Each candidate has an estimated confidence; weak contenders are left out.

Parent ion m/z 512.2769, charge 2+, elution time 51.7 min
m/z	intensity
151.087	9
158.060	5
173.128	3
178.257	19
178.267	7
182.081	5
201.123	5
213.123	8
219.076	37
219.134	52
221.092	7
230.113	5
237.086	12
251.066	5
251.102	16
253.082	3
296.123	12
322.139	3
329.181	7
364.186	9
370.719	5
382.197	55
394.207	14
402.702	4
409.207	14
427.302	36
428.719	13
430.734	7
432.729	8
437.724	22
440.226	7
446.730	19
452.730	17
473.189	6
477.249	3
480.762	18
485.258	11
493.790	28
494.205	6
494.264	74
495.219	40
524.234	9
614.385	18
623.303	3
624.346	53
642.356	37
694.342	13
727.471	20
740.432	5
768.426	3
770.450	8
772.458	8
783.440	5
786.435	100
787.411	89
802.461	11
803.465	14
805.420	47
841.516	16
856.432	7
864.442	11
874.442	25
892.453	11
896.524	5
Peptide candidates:
* ETARALYSL	0.90
Molecular formula: C45H74N12O15
Calculated monoisotopic mass: 1022.5397 Da
Bond coverage: 3 of 8
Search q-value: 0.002
Order not fixed by the main ion series: E1-L6
Peak assignments:
y2	219.134
y3	382.197
b6	642.356
b7	805.420
b8	892.453
b8^2+	446.730
y2-18	201.123
y3-18	364.186
b4-18	440.226
b6-18	624.346
b7-18	787.411
b7-18^2+	394.207
b8-18	874.442
b8-18^2+	437.724
Probably mixed in: GTTKIIINY (2+, m/z 511.80): y1 182.081, y2 296.123, y3 409.207, b6 614.385, b7 727.471, b8 841.516

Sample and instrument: Taxon: Homo sapiens. Recorded for this sample: material: brain tumor tissue; clinical group: medulloblastoma; extract: HLA class I immunoprecipitation (W6/32). No enzymatic digestion preceded the measurement of these peptides. Fragmentation was carried out by CID, with Orbitrap Fusion Lumos as the instrument.